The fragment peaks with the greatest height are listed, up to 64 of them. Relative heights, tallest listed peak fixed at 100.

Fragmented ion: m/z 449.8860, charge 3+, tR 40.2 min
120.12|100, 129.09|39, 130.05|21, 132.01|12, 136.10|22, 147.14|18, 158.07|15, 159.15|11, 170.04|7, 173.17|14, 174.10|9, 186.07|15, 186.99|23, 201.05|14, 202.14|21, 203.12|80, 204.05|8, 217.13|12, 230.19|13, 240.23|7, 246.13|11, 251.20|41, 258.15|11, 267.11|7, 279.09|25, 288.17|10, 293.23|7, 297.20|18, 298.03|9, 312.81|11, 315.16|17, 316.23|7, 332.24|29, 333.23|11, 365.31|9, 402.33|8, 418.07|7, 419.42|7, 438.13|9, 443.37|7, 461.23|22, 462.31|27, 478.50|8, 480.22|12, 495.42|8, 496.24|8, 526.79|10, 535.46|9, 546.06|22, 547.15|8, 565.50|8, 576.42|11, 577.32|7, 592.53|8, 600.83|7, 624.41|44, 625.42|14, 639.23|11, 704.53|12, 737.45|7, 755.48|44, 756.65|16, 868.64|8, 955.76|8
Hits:
#1 FMNSIMYEGKK: confident
Elemental formula: C60H94N14O17S2
Precursor mass error: -0.1 ppm
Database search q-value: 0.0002
Protein: Small ribosomal subunit protein uS7 (rpsG, A9W4P7)
Precursor neutral mass: 1346.636 Da
Residues whose order the peaks leave open: G9-K10
Assignments: y1 147.14, y3 332.24, y4 461.23, y5 624.41, y5++ 312.81, y6 755.48, y7 868.64, y8++ 478.50, y9++ 535.46, y10++ 600.83, b2 279.09, b4 480.22, b5++ 297.20, y1-H2O 129.09, y2-NH3 258.15, y3-NH3 315.16, y4-H2O 443.37, y6-H2O 737.45, b5-H2O++ 288.17, a2 251.20, a3 365.31, immonium F 120.12, immonium Y 136.10, y5 iso1 625.42, y6 iso1 756.65

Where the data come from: The sample analysed here came from Methylorubrum extorquens PA1. The sample: strain: PA1; material: bacterial cells. The protease used was trypsin. Measured on Orbitrap Fusion (HCD). Fragment m/z values are accurate only to about 0.5.